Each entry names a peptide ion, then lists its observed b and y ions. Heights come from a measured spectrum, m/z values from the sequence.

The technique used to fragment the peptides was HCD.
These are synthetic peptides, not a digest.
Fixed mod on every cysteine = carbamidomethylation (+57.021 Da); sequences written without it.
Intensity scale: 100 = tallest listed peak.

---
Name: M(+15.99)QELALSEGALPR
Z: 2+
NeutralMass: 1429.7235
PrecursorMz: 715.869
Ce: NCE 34
msms:
  175.119: 7  # y1
  272.172: 25  # y2
  276.101: 49  # b2
  385.256: 8  # y3
  405.144: 60  # b3
  456.293: 3  # y4
  513.314: 38  # y5
  518.228: 12  # b4
  589.265: 6  # b5
  642.357: 19  # y6
  729.389: 73  # y7
  842.473: 77  # y8
  913.510: 100  # y9
  1026.594: 68  # y10
  1155.637: 56  # y11
  1283.695: 6  # y12

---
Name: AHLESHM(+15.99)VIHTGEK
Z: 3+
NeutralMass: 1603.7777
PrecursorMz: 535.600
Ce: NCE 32
msms:
  147.113: 14  # y1
  209.103: 100  # b2
  322.187: 20  # b3
  333.177: 8  # y3
  338.164: 23  # b6^2
  411.682: 28  # b7^2
  434.225: 23  # y4
  461.216: 13  # b8^2
  465.739: 10  # y8^2
  517.758: 11  # b9^2
  534.269: 7  # y9^2
  538.262: 9  # b5
  571.283: 29  # y5
  577.785: 17  # y10^2
  586.287: 5  # b10^2
  642.306: 12  # y11^2
  675.321: 8  # b6
  684.367: 22  # y6
  698.848: 71  # y12^2
  729.843: 5  # b13^2
  767.378: 5  # y13^2
  783.436: 28  # y7
  930.471: 13  # y8

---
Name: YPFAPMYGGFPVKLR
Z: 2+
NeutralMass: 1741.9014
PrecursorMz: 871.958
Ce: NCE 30
msms:
  175.119: 7  # y1
  261.123: 15  # b2
  408.192: 17  # b3
  479.229: 32  # b4
  518.801: 2  # y9^2
  612.419: 8  # y5
  632.847: 38  # y11^2
  668.366: 20  # y12^2
  707.322: 1  # b6
  741.900: 5  # y13^2
  790.426: 15  # y14^2
  816.509: 3  # y7
  870.385: 2  # b7
  873.531: 21  # y8
  1036.594: 16  # y9
  1167.634: 7  # y10
  1264.687: 100  # y11
  1335.724: 15  # y12
  1482.793: 15  # y13

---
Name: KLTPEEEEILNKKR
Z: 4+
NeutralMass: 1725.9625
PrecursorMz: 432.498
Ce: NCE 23
msms:
  175.119: 5  # y1
  220.647: 1  # b4^2
  242.186: 11  # b2
  273.180: 3  # y4^2
  285.168: 12  # b5^2
  300.859: 2  # y7^3
  303.214: 2  # y2
  329.722: 12  # y5^2
  343.234: 55  # b3
  343.873: 6  # y8^3
  349.690: 5  # b6^2
  386.264: 30  # y6^2
  386.887: 7  # y9^3
  414.211: 1  # b7^2
  431.309: 2  # y3
  440.287: 29  # b4
  450.785: 78  # y7^2
  462.253: 27  # y11^3
  495.935: 6  # y12^3
  515.306: 100  # y8^2
  545.352: 5  # y4
  569.329: 37  # b5
  579.828: 89  # y9^2
  644.349: 6  # y10^2
  658.436: 4  # y5
  692.875: 2  # y11^2
  698.372: 13  # b6
  771.520: 1  # y6
  827.415: 3  # b7

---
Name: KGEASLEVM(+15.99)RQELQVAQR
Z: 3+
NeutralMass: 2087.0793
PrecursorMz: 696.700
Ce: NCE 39
msms:
  175.119: 100  # y1
  186.124: 17  # b2
  303.178: 12  # y2
  315.166: 14  # b3
  374.215: 23  # y3
  386.203: 11  # b4
  473.283: 17  # y4
  564.318: 17  # y9^2
  586.320: 8  # b6
  601.342: 23  # y5
  623.316: 2  # b11^2
  687.370: 8  # y11^2
  714.426: 28  # y6
  744.380: 3  # b13^2
  751.891: 3  # y12^2
  808.433: 5  # y13^2
  814.430: 3  # b8
  843.468: 17  # y7
  851.949: 6  # y14^2
  887.467: 6  # y15^2
  951.989: 3  # y16^2
  971.527: 25  # y8
  980.499: 9  # y17^2

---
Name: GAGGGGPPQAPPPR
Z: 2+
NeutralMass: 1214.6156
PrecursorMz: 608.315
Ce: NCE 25
msms:
  129.066: 1  # b2
  175.119: 2  # y1
  243.109: 3  # b4
  272.172: 4  # y2
  300.130: 6  # b5
  357.152: 10  # b6
  369.224: 15  # y3
  430.243: 62  # y8^2
  454.204: 3  # b7
  458.754: 8  # y9^2
  466.277: 100  # y4
  487.264: 5  # y10^2
  515.775: 7  # y11^2
  537.314: 16  # y5
  544.286: 23  # y12^2
  551.257: 2  # b8
  579.804: 3  # y13^2
  665.373: 3  # y6
  679.316: 7  # b9
  750.353: 48  # b10
  762.426: 14  # y7
  847.406: 6  # b11
  859.478: 26  # y8
  916.500: 11  # y9
  944.458: 2  # b12
  973.521: 8  # y10
  1030.543: 2  # y11
  1087.564: 4  # y12

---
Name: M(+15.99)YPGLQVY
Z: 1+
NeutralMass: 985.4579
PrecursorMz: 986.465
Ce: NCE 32
msms:
  182.081: 13  # y1
  281.150: 2  # y2
  311.106: 22  # b2
  408.159: 8  # b3
  409.208: 7  # y3
  465.180: 16  # b4
  676.366: 100  # y6
  706.323: 14  # b6
  805.391: 9  # b7
  839.430: 2  # y7

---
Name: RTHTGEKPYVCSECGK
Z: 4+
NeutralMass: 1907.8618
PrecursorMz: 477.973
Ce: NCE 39
msms:
  147.113: 18  # y1
  198.111: 27  # b3^2
  204.134: 40  # y2
  248.635: 13  # b4^2
  258.156: 20  # b2
  277.146: 8  # b5^2
  290.623: 1  # y5^2
  303.163: 3  # b8^3
  341.667: 14  # b6^2
  357.517: 2  # b9^3
  364.165: 100  # y3
  370.639: 3  # y6^2
  390.540: 1  # b10^3
  395.215: 65  # b3
  405.714: 14  # b7^2
  454.241: 12  # b8^2
  493.208: 23  # y4
  496.263: 5  # b4
  535.773: 9  # b9^2
  550.231: 3  # y9^2
  553.284: 10  # b5
  580.240: 59  # y5
  585.307: 5  # b10^2
  665.322: 7  # b11^2
  682.327: 40  # b6
  740.270: 59  # y6
  810.422: 17  # b7
  839.339: 15  # y7
  1002.402: 5  # y8
  1099.455: 11  # y9

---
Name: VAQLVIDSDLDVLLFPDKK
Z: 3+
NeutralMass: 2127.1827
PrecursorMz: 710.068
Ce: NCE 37
msms:
  147.113: 6  # y1
  171.113: 27  # b2
  275.208: 41  # y2
  299.171: 59  # b3
  390.235: 8  # y3
  412.255: 23  # b4
  487.287: 100  # y4
  511.324: 9  # b5
  594.355: 2  # y10^2
  624.408: 2  # b6
  634.356: 53  # y5
  695.385: 3  # y12^2
  739.435: 1  # b7
  747.440: 29  # y6
  752.898: 3  # y13^2
  809.440: 3  # y14^2
  858.975: 2  # y15^2
  860.524: 27  # y7
  959.592: 15  # y8
  1074.619: 17  # y9
  1169.605: 1  # b11
  1187.703: 8  # y10
  1302.730: 5  # y11
  1389.762: 8  # y12
  1504.789: 14  # y13
  1617.873: 5  # y14
  1716.942: 1  # y15

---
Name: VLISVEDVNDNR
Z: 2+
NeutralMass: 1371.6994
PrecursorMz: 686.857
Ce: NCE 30
msms:
  175.119: 2  # y1
  213.160: 69  # b2
  289.162: 21  # y2
  326.244: 7  # b3
  404.189: 2  # y3
  413.276: 5  # b4
  431.188: 2  # y7^2
  480.723: 3  # y8^2
  518.232: 12  # y4
  580.781: 4  # y10^2
  617.300: 20  # y5
  732.327: 26  # y6
  861.370: 61  # y7
  960.438: 32  # y8
  1047.470: 100  # y9
  1160.554: 42  # y10
  1273.638: 3  # y11

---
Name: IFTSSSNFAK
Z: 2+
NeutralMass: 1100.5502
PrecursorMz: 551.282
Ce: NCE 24
msms:
  147.113: 1  # y1
  218.150: 1  # y2
  261.160: 40  # b2
  362.207: 7  # b3
  421.206: 3  # y8^2
  494.740: 5  # y9^2
  566.293: 4  # y5
  653.325: 9  # y6
  740.357: 22  # y7
  841.405: 100  # y8
  988.473: 16  # y9

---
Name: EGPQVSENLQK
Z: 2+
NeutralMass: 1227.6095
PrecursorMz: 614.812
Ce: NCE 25
msms:
  147.113: 9  # y1
  187.071: 1  # b2
  275.171: 7  # y2
  388.255: 3  # y3
  412.183: 5  # b4
  502.298: 7  # y4
  511.251: 10  # b5
  521.780: 66  # y9^2
  550.291: 8  # y10^2
  598.283: 1  # b6
  631.341: 10  # y5
  718.373: 100  # y6
  817.441: 29  # y7
  945.500: 4  # y8
  954.453: 1  # b9
  1042.553: 2  # y9
  1082.511: 2  # b10

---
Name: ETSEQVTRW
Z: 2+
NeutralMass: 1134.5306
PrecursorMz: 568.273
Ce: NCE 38
msms:
  205.097: 18  # y1
  231.098: 12  # b2
  318.130: 3  # b3
  361.198: 34  # y2
  447.172: 2  # b4
  462.246: 100  # y3
  561.314: 97  # y4
  575.231: 1  # b5
  689.373: 96  # y5
  818.416: 34  # y6
  905.448: 85  # y7
  931.448: 3  # b8
  1006.495: 6  # y8

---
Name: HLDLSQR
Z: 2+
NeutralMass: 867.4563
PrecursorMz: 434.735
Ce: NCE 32
msms:
  175.119: 19  # y1
  251.150: 35  # b2
  252.150: 2  # y4^2
  303.178: 2  # y2
  366.177: 9  # b3
  390.210: 8  # y3
  479.261: 3  # b4
  503.294: 50  # y4
  566.293: 3  # b5
  618.321: 100  # y5
  731.405: 97  # y6